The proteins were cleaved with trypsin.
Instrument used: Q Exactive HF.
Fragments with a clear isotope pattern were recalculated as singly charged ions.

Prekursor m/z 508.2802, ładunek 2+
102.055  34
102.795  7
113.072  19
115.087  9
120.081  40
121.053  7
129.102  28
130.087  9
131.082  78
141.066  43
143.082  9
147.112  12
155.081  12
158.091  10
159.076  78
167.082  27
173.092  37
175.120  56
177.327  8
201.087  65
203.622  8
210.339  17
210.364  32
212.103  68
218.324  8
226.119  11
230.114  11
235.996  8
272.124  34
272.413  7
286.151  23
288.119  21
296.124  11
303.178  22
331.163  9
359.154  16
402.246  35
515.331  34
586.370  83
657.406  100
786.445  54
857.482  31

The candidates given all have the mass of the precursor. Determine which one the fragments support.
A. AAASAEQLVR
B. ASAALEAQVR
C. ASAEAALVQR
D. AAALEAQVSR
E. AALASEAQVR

Which one? C, ASAEAALVQR.

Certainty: secure
Identified fragments: 102.06 imm E, 115.09 internal-AA-CO, 131.08 a2, 141.07 b2-H2O, 143.08 internal-AA, 158.09 y1-NH3, 159.08 b2, 173.09 internal-AE-CO, 175.12 y1, 201.09 internal-AE, 212.10 b3-H2O, 230.11 b3, 272.12 internal-AEA, 286.15 y2-NH3, 288.12 internal-SAE, 303.18 y2, 331.16 a4, 359.15 b4, 402.25 y3, 515.33 y4, 586.37 y5, 657.41 y6, 786.45 y7, 857.48 y8